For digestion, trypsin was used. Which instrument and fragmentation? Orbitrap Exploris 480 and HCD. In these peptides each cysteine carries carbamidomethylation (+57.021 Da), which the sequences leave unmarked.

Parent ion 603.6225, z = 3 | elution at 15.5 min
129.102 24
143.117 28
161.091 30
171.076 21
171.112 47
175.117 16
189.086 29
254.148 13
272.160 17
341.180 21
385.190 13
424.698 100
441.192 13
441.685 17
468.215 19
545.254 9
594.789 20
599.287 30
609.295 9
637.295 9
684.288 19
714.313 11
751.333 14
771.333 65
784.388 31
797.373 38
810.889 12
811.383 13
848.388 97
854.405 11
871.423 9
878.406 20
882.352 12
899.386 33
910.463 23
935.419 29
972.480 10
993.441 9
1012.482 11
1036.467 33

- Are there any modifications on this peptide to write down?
  Nope.

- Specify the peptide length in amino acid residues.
  Residue count: 17.

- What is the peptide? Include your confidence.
  TSESAHALIQGDGETHR
Assignment confidence: 0.99
Alternative assignments: none found

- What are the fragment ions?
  [(175.117, "y1"), (599.287, "y5"), (714.313, "y6"), (771.333, "y7"), (899.386, "y8"), (1012.482, "y9"), (810.889, "y15++"), (854.405, "y16++"), (189.086, "b2"), (684.288, "b7"), (797.373, "b8"), (910.463, "b9"), (882.352, "y8-NH3"), (441.192, "y8-H2O++"), (441.685, "y8-NH3++"), (171.076, "b2-H2O"), (161.091, "a2")]